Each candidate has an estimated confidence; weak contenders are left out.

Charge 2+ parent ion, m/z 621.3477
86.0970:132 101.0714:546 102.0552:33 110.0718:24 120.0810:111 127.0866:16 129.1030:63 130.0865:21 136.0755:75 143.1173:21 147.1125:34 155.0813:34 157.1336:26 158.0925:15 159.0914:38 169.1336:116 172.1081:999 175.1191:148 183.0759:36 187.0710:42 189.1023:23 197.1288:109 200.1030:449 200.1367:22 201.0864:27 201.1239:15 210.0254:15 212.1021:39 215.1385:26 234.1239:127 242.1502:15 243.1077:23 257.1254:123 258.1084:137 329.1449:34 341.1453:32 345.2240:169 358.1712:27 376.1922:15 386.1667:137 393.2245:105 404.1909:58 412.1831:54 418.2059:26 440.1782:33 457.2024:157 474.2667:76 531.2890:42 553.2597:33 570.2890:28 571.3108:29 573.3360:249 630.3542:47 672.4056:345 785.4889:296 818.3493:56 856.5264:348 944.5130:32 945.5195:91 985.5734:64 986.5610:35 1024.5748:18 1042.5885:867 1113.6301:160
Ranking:
1) [+57.0215]-AAGEALVVEGLR (fair)
Precursor neutral mass: 1240.681 Da
Matched peaks:
175.1191  y1 +R
345.2240  y3 +GL
474.2667  y4 +E
573.3360  y5 +V
672.4056  y6 +V
785.4889  y7 +L
856.5264  y8 +A
985.5734  y9 +E
1042.5885  y10 +G
1113.6301  y11 +A
200.1030  b2 +[+57.0215]-AA
257.1254  b3 +G
386.1667  b4 +E
457.2024  b5 +A
570.2890  b6 +L
158.0925  y1-NH3
1024.5748  y10-H2O
101.0714  a1
172.1081  a2
358.1712  a4
183.0759  internal EA-H2O
187.0710  internal GE
201.0864  internal EA
258.1084  internal AGE
329.1449  internal AGEA
86.0970  L/I immonium
102.0552  E immonium

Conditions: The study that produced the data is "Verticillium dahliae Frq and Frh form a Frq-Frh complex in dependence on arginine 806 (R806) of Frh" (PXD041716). Taxon: Verticillium dahliae JR2. Recorded for this sample: strain: JR2; material: mycelium; medium: simulated xylem medium; time: 2 days; extract: GFP pull-down eluate. Proteins were cut into peptides with trypsin. Tandem mass spectra were obtained on Q Exactive HF. Where isotope peaks gave a fragment's charge, it was converted to its singly charged m/z.